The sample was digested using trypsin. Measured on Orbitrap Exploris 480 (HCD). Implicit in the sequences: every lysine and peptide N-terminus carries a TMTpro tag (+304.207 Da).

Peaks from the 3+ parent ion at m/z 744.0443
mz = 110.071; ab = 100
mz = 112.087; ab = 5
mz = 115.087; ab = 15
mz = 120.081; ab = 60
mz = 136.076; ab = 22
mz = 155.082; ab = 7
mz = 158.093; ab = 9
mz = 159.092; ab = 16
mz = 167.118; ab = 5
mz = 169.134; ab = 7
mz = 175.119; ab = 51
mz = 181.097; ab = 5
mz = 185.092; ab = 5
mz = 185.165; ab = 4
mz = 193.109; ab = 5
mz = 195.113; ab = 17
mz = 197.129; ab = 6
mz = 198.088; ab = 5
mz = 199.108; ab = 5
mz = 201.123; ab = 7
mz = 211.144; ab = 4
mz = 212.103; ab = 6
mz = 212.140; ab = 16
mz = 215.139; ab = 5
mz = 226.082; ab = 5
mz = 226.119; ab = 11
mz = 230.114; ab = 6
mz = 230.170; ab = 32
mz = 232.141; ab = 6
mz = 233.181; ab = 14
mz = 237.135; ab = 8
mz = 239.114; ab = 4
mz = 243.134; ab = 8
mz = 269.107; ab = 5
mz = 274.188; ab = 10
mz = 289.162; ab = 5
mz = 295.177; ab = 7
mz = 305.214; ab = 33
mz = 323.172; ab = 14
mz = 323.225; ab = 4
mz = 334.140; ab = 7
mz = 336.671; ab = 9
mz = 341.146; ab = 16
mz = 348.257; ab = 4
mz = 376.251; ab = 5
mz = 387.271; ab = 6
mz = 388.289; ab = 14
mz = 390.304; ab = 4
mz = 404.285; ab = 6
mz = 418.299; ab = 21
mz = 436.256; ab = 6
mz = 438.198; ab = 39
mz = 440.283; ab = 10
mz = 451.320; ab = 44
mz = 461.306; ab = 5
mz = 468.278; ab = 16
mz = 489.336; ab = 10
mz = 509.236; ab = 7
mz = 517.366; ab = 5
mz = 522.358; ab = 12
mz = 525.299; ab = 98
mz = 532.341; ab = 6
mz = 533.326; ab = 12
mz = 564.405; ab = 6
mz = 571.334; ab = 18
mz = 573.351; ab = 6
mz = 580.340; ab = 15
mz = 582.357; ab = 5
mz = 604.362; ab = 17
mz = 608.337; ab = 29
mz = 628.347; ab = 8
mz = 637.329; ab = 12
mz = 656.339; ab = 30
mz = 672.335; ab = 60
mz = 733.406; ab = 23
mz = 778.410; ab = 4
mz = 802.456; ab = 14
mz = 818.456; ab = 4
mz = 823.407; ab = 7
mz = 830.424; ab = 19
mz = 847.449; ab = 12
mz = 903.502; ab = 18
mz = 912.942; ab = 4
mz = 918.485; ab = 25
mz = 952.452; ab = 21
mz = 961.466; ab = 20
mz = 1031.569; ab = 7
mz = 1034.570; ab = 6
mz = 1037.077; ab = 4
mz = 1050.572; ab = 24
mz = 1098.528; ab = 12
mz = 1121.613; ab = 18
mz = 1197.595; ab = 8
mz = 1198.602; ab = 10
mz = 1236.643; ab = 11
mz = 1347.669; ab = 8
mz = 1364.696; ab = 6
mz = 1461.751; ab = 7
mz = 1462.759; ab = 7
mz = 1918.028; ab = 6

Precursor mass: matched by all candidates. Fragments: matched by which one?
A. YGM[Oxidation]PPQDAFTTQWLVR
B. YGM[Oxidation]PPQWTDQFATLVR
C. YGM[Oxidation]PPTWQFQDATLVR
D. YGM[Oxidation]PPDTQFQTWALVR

(A)
Matched ions (b and y): 14 for A, 10 for B, 9 for C and 8 for D.

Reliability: 99%
Fragment assignments:
  525.299 b2
  120.081 imm F
  672.335 b3
  175.119 y1
  438.198 int. PPQD
  305.214 cleaved tag
  608.337 b3-CH4SO
  1050.572 y8
  136.076 imm Y
  1121.613 y9
  903.502 y7
  159.092 imm W
  468.278 b1
  341.146 int. PQD
  323.172 int. PPQ
  802.456 y6
  1236.643 y10
  274.188 y2
  440.283 a1
  158.093 y1-NH3
  1347.669 y11-NH3
  334.140 int. DAF
  1462.759 y12 13C
  509.236 int. PPQDA
  1461.751 y12
  387.271 y3
  573.351 y4
  1364.696 y11
  112.087 imm R-NH3